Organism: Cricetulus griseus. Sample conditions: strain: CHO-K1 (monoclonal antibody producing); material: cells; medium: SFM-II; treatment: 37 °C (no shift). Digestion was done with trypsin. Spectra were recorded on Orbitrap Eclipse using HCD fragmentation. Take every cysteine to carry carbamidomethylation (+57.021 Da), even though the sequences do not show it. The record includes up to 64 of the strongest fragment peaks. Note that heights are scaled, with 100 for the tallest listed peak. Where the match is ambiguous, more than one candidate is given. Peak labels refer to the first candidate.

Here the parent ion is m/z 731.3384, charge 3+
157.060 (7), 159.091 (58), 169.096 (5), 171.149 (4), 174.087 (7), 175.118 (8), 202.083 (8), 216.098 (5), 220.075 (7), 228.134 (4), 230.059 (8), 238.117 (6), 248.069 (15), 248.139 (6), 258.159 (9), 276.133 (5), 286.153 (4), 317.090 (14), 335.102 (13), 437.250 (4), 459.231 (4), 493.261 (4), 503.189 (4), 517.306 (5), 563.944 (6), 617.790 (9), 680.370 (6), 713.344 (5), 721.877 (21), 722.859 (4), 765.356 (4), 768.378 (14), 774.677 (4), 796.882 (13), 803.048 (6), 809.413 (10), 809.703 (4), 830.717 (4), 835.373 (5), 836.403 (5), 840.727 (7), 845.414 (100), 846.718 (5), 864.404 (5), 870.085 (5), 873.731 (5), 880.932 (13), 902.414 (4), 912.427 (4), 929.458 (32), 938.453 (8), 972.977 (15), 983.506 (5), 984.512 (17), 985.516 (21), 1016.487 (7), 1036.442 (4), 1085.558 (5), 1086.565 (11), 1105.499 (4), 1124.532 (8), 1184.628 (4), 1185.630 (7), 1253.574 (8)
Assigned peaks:
y(1)+ +R 175.12
y(4)+ +TQI 517.31
y(5)+ +Y 680.37
y(6)+ +E 809.41
y(7)+ +E 938.45
y(8)+ +W 1124.53
y(9)+ +E 1253.57
y(12)++ +PGK 768.38
y(13)++ +G 796.88
y(14)++ +P 845.41
y(15)++ +A 880.93
y(16)++ +P 929.46
y(17)++ +S 972.98
y(18)++ +S 1016.49
b(2)+ +CS 248.07
b(3)+ +S 335.10
b(5)+ +PA 503.19
y(14)-H2O++ 836.40
b(2)-H2O+ 230.06
b(3)-H2O+ 317.09
a(2)+ 220.08
int. PA 169.10
int. PGPGK 437.25
imm. W 159.09
Likeliest peptide: CSSPAPGPGKEWEEYTQIR
Estimated probability: 0.99
Matched intensity: 60%
Bond coverage: 14 of 18
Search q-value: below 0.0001
Source protein: protein-histidine N-methyltransferase (Setd3, G3HIW3)
Location: 36-54
Residues whose order the peaks leave open: P8-K10, T16-I18